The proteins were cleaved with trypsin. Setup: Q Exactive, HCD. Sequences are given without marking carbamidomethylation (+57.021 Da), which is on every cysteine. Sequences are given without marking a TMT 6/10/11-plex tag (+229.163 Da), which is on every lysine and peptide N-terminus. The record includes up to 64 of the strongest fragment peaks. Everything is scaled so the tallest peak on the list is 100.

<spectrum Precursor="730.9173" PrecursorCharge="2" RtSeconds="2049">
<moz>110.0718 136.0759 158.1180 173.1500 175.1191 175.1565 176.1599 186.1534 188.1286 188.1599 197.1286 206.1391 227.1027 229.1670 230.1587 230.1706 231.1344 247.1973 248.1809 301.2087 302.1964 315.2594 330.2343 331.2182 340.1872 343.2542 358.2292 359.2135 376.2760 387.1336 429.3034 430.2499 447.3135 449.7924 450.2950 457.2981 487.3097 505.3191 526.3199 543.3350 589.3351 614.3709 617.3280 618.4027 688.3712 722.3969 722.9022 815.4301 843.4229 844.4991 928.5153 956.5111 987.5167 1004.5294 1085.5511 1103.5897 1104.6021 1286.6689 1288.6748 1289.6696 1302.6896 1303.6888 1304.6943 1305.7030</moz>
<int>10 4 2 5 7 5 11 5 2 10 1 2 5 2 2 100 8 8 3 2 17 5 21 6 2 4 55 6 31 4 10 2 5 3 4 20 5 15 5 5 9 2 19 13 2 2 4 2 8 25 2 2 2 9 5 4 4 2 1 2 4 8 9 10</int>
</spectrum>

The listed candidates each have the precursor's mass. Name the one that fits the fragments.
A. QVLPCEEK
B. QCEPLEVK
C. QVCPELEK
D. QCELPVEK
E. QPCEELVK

Option C, QVCPELEK.

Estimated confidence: confident, 99%
Identified fragments: 230.1706 (intact tag); 358.2292 (b1); 376.2760 (y1); 844.4991 (y5); 330.2343 (a1); 457.2981 (b2); 617.3280 (b3); 505.3191 (y2); 618.4027 (y3); 429.3034 (a2); 589.3351 (a3); 1004.5294 (y6); 843.4229 (b5); 1085.5511 (b7); 487.3097 (y2-H2O); 227.1027 (int. PE); 1104.6021 (y7 isotope); 1103.5897 (y7); 387.1336 (int. CPE); 722.3969 (p-NH3(2+)); 928.5153 (a6); 340.1872 (int. PEL); 956.5111 (b6); 815.4301 (a5)